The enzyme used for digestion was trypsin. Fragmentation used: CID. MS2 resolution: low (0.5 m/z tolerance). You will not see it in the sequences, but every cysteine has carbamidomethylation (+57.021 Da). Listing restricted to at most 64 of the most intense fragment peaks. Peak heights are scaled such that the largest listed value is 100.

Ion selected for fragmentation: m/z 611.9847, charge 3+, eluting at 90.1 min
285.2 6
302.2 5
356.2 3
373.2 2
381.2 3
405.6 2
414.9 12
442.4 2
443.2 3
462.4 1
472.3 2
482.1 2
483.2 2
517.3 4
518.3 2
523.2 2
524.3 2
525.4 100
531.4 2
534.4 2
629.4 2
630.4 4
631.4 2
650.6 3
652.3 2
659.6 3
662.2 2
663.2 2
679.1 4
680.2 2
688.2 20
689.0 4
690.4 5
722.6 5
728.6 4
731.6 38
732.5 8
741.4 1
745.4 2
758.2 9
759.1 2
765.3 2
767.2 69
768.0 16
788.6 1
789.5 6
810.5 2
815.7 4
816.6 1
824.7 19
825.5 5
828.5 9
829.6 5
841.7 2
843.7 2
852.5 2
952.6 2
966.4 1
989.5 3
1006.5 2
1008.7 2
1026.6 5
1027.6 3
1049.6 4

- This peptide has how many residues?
  Its length is 17 residues.

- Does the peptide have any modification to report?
  No, none.

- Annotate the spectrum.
  - 630.4: y(6)
- 828.5: y(8) +PT
- 414.9: y(8) 2+
- 1026.6: y(10) +PT
- 688.2: y(13) 2+ +GYK
- 767.2: y(15) 2+ +AS
- 824.7: y(16) 2+ +D
- 302.2: b(2) +WD
- 373.2: b(3) +A
- 1006.5: b(9)
- 758.2: y(15)-H2O 2+
- 989.5: b(9)-NH3
- 652.3: a(6)
- 731.6: y(14) 2+ or y(7)
- 631.4: y(6) isotope
- 829.6: y(8) isotope
- 1027.6: y(10) isotope

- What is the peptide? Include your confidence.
  WDASGYKPTPTIVEAAK (99%)